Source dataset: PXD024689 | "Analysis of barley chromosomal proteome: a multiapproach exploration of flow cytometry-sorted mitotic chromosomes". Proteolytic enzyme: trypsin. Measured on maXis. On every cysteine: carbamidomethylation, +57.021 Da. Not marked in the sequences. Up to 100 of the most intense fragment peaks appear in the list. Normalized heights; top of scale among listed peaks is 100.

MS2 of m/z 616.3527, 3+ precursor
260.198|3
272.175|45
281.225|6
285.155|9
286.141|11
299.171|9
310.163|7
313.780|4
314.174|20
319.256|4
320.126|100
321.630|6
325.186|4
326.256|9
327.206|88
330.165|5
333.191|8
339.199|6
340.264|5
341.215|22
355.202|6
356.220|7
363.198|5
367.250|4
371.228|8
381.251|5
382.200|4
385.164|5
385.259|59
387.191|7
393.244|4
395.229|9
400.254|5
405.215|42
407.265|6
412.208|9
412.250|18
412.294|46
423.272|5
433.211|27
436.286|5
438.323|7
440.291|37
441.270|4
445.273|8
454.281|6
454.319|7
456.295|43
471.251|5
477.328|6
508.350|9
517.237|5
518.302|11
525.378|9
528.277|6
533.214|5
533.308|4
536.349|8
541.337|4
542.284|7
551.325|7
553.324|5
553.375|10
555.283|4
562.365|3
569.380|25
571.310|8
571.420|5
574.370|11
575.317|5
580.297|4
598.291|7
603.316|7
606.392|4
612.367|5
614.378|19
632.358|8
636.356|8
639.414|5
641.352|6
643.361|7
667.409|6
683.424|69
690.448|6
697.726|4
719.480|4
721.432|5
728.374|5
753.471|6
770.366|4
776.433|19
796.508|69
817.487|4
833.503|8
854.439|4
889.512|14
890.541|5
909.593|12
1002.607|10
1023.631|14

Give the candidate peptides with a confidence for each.
FGDILEAVIISDKLTGR
Confidence: 0.99

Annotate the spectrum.
320.13 (b3) | 333.19 (y3) | 405.22 (a4) | 433.21 (b4) | 528.28 (b5-H2O) | 574.37 (y5) | 728.37 (b7-H2O) | 776.43 (y7) | 889.51 (y8) | 1002.61 (y9)

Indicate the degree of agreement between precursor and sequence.
The error is +8.8 ppm relative to the theoretical m/z of 616.3473.